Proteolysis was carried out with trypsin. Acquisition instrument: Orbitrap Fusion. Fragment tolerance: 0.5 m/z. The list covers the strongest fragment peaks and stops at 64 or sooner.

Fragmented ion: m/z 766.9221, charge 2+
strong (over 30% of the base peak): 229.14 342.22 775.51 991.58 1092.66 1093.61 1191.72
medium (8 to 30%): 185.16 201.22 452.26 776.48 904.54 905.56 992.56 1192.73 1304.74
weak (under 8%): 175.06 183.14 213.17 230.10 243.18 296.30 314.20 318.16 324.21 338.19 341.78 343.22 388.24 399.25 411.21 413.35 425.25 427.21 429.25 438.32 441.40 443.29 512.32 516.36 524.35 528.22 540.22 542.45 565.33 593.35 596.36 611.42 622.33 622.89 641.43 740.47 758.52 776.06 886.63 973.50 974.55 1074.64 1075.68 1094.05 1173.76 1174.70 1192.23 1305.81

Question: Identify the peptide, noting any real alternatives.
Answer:
1. VEIVTSEPLINYR - 0.99

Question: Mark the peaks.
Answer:
175.06: y1
201.22: a2
229.14: b2
314.20: a3
324.21: b3-H2O
338.19: y2
342.22: b3
388.24: y6++
413.35: a4
441.40: b4
452.26: y3
524.35: b5-H2O
542.45: b5
565.33: y4
596.36: y10++
611.42: b6-H2O
740.47: b7-H2O
775.51: y6
904.54: y7
905.56: y7 isotope
973.50: y8-H2O
974.55: y8-NH3
991.58: y8
992.56: y8 isotope
1074.64: y9-H2O
1092.66: y9
1093.61: y9 isotope
1173.76: y10-H2O
1174.70: y10-NH3
1191.72: y10
1304.74: y11
1305.81: y11 isotope

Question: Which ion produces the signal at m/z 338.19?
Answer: The peak at m/z 338.19 is the ion y2, which here means the last 2 residues (YR), charge 1+.

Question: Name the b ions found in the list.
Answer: b2, b3, b4 and b5.

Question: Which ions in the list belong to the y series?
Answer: y1, y2, y3, y4, y6, y7, y8, y9, y10 and y11.

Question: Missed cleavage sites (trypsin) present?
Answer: No missed sites.